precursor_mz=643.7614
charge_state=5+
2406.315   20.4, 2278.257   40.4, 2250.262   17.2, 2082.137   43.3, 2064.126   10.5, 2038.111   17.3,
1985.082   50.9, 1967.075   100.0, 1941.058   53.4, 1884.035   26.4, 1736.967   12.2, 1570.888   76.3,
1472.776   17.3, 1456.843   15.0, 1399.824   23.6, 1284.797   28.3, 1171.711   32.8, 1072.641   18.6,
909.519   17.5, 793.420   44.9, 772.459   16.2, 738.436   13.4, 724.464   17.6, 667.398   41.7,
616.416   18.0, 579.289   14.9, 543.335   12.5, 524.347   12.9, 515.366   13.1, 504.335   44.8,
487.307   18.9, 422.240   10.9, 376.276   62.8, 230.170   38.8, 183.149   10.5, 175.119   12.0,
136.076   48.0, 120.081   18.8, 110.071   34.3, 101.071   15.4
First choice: (tmt)-VC(cam)VLAHHFGK(tmt)EFTPPVQAAYQK(tmt)
Confidence: firm
Precursor mass error: -0.7 ppm
Backbone bonds with an ion: 12 of 21
Protein: Hemoglobin subunit beta (HBB, P68871)
Location: 112-133
Taxon: Homo sapiens
Cleavage: one end was not made by the enzyme
Fragment ions: 376.276 y1 | 504.335 y2 | 667.398 y3 | 738.436 y4 | 772.459 b5 | 909.519 b6 | 1736.967 b11 | 1884.035 b12 | 1985.082 b13 | 2082.137 b14 | 2278.257 b16 | 2406.315 b17 | 487.307 y2-NH3 | 1967.075 b13-H2O | 2064.126 b14-H2O | 2250.262 a16 | 422.240 PPVQ internal | 101.071 Q immonium | 110.071 H immonium | 120.081 F immonium | 136.076 Y immonium | 230.170 intact tag

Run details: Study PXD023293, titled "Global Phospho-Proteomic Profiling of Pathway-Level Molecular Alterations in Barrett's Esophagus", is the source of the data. The biological source of the sample is Homo sapiens. Sample details: material: esophageal biopsy; multiplexed: Barrett's esophagus, paired adjacent normal and non-Barrett's control biopsies. Digested with trypsin. Mass spectrometer used: Q Exactive HF-X. Processing: isotope clusters collapsed and converted to charge 1; other peaks left as measured.